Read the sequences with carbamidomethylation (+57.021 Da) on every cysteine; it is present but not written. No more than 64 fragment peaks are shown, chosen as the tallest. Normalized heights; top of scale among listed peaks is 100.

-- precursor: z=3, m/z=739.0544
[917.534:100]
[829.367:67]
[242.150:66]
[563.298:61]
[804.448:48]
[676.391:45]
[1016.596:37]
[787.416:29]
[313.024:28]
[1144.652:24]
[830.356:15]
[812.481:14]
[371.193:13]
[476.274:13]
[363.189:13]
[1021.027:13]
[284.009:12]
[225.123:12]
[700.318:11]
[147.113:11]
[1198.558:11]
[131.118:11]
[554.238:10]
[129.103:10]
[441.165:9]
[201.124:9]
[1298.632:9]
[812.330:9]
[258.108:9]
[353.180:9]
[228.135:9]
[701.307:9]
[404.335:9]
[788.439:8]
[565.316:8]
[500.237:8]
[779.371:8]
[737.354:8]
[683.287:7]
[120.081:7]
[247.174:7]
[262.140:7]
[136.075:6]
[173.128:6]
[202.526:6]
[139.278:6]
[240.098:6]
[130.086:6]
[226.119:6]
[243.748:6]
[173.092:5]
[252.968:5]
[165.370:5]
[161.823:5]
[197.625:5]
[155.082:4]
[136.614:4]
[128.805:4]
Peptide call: LQEEEAELQQVLQLSLTDK via the M+1 peak [0.90]
Mods: none; Bond coverage: 15 of 18; Neutral mass: 2214.141 Da (M+1 peak); Order taken from the database: L1-Q2, E5-A6, L8-Q9
Explained peaks:
917.534  y8+
829.367  b7+
242.150  b2+
563.298  y5+
804.448  y7+
676.391  y6+
1016.596  y9+
787.416  y7-NH3+
1144.652  y10+
371.193  b3+
476.274  y4+
363.189  y3+
225.123  b2-NH3+
700.318  b6+
147.113  y1+
1198.558  b10+
129.103  y1-H2O+
201.124  int(LS)
812.330  b7-NH3+
258.108  int(QE)
353.180  b3-H2O+
228.135  int(QV)
500.237  b4+
683.287  b6-NH3+
262.140  y2+
173.128  int(LS-CO)
240.098  int(QE-H2O)
130.086  y1-NH3+
173.092  y3-H2O++

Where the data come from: Material from Homo sapiens was analysed. Protein digestion was performed with trypsin. Note that fragmentation was by HCD.